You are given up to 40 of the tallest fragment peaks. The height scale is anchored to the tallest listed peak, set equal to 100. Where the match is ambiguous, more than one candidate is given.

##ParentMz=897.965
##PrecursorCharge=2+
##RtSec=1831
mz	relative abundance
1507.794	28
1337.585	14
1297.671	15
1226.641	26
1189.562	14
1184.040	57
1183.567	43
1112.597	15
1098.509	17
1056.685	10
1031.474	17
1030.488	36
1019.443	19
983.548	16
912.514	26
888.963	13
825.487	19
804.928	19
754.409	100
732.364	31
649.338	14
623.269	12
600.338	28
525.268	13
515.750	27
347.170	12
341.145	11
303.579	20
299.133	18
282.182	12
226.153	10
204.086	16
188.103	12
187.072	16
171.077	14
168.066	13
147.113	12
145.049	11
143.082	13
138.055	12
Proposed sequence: DATPLANEASPKPEQVK
Estimated confidence: 99%
Modifications: none; Formula: C77H127N21O28; Intensity explained: 46%; Bond coverage: 10 of 16; Species: Bos taurus; Observed mass: 1793.915 Da; Residues whose order the peaks leave open: D1-A2, P4-L5, P11-K12, P13-V16
Assigned peaks: 754.409 -> y14++, 600.338 -> y5, 1507.794 -> y14, 1226.641 -> y11, 912.514 -> y8, 825.487 -> y7, 804.928 -> y15++, 983.548 -> y9, 187.072 -> b2, 1297.671 -> y12, 1112.597 -> y10, 649.338 -> y12++, 888.963 -> precursor-H2O++, 525.268 -> internal PLANE, 282.182 -> internal PLA, 147.113 -> y1, 226.153 -> internal PK

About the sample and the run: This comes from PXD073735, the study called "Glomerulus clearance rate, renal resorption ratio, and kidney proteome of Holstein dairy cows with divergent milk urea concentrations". In terms of species, the sample is from Bos taurus. The protease used was trypsin. Analysis was carried out on Q Exactive HF.